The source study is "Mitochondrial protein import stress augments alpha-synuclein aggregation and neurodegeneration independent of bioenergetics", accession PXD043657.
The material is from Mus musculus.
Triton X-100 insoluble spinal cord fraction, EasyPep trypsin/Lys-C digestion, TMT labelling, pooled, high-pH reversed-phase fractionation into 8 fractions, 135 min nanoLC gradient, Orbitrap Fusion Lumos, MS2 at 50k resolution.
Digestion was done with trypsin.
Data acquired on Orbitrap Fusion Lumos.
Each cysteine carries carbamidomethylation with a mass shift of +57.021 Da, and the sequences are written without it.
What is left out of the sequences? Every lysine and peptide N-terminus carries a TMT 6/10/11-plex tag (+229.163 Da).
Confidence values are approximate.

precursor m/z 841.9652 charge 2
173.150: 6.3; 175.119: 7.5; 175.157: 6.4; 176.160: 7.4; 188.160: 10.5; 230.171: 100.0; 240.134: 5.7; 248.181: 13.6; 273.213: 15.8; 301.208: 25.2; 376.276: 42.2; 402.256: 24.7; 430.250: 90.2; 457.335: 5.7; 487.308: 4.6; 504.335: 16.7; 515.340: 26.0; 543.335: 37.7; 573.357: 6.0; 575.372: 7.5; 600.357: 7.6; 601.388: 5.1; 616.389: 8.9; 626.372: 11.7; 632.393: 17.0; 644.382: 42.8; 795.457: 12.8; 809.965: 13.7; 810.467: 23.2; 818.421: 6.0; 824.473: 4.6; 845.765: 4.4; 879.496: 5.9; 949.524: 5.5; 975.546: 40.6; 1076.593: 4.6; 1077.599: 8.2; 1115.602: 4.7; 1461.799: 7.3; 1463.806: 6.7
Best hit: AEITPM[+15.9949]YGAQK (prob. 99%)
PTMs: oxidation on M6
Molecular formula: C69[13C]8H125N15[15N]2O22S
Precursor mass error: +2.6 ppm
Explained intensity: 82%
Bond coverage: 9 of 10
Taxon: Mus musculus
Identified fragments:
y(1): 376.276
y(2): 504.335
y(3): 575.372
y(4): 632.393
y(5): 795.457
b(1): 301.208
b(2): 430.250
b(3): 543.335
b(4): 644.382
y(2)-NH3: 487.308
y(7)-CH4SO: 975.546
y(8)-CH4SO: 1076.593
b(4)-H2O: 626.372
b(6)-CH4SO: 824.473
b(9)-CH4SO: 1115.602
a(1): 273.213
a(2): 402.256
a(3): 515.340
a(4): 616.389
prec-CH4SO^2: 809.965
intact tag: 230.171
prec-CH4SO^2+i: 810.467